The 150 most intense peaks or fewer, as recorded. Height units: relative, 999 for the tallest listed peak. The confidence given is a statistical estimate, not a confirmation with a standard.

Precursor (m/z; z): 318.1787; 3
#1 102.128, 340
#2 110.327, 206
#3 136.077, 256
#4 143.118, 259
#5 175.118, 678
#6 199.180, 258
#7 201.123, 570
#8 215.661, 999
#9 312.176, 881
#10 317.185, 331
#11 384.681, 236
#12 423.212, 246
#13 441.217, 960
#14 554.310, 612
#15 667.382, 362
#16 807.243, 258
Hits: {"VADLIEHR": "99%"}
Modifications: none | Elemental formula: C41H69N13O13 | Monoisotopic mass: 951.5138 Da | Precursor mass error: +0.5 ppm | Matched intensity: 45% | Backbone bonds with an ion: 4 of 7 | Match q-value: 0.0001 | Protein's organism: Mycobacterium tuberculosis | Neutral mass: 951.514 Da | Residues whose order the peaks leave open: V1-D3
Interpreted peaks:
143.118  a2
175.118  y1
312.176  y2
423.212  y3-H2O
441.217  y3
667.382  y5

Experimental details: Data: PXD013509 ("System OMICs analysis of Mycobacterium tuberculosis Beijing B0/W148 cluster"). The sample material stems from Mycobacterium tuberculosis. Sample details: material: cells; medium: Middlebrook 7H9 with OADC; extract: whole-cell lysate, in-gel trypsin digest. Peptides were produced with trypsin as the protease. Spectra from Q Exactive.